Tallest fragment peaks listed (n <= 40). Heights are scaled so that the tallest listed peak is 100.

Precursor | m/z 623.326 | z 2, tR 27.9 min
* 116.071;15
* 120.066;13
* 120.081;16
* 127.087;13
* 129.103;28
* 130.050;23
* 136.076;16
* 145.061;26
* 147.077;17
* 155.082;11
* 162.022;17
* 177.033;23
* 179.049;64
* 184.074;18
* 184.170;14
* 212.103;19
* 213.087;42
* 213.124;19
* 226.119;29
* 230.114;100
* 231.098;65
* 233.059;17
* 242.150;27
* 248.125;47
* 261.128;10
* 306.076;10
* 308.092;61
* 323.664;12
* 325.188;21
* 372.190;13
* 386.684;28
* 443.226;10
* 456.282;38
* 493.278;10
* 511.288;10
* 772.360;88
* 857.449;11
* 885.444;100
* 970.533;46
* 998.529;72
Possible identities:
  REVSGNELIQT (90%)
Mods: none | Elemental formula: C51H88N16O20 | Intensity explained: 55% | Protein match: Fatty acid-binding protein, intestinal (Fabp2, P55050) | Residues: 107-117 | Order not fixed by the main ion series: R1-E7
Annotation:
120.066  y1+
248.125  y2+
772.360  b7+
386.684  b7++
885.444  b8+
443.226  b8++
998.529  b9+
230.114  y2-H2O+
231.098  y2-NH3+
456.282  y4-H2O+
857.449  a8+
970.533  a9+
145.061  int. SG
242.150  int. IQ

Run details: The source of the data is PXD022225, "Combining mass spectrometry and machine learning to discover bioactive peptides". Derived from Mus musculus. The experiment did not involve protease digestion of the sample. Fragmentation = HCD.